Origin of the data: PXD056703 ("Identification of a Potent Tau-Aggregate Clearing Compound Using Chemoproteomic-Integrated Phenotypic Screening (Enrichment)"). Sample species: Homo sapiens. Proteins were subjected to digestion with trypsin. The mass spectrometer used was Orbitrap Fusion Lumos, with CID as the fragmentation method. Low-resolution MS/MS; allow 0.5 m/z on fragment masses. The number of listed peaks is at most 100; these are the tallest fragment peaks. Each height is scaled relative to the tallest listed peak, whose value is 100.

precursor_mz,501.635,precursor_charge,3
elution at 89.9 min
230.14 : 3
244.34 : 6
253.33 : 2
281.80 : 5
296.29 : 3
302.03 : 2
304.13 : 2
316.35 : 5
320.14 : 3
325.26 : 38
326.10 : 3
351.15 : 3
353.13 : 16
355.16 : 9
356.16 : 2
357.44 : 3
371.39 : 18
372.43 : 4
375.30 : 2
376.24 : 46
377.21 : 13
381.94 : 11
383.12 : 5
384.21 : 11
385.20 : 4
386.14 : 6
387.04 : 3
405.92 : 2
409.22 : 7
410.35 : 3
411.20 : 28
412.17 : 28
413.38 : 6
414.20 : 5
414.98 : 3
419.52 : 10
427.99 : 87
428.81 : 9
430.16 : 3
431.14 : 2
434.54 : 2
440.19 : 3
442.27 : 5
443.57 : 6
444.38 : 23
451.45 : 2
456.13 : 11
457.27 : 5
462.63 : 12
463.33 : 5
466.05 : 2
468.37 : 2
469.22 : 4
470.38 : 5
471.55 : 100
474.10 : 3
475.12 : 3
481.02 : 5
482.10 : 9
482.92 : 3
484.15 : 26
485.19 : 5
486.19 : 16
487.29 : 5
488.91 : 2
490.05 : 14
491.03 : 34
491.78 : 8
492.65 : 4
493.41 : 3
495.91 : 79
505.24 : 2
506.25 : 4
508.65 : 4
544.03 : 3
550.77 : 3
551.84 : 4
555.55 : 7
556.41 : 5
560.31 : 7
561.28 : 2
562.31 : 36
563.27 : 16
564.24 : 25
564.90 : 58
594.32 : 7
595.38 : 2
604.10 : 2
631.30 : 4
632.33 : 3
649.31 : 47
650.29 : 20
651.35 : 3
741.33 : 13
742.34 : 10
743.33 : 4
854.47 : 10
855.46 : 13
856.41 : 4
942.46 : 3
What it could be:
1. RLPLNFLSGEK[TMT6plex] (0.99)
Calculated mass: 1501.8820 Da
Bonds covered: 6 of 10
Measured neutral mass: 1501.883 Da
Residues the ladder does not order: R1-N5
Peak identities:
b8++ 471.55
b7++ 427.99
prec-H2O+++ 495.91
y4 649.31
y1 376.24
y4++ 325.26
y3 562.31
b9-H2O++ 491.03
b10++ 564.24
y4 iso1 650.29
b6++ 371.39
y3 iso1 563.27
y1 iso1 377.21
b6 741.33
y5++ 381.94
b7 854.47
b5 594.32
y2 505.24
b5 iso1 595.38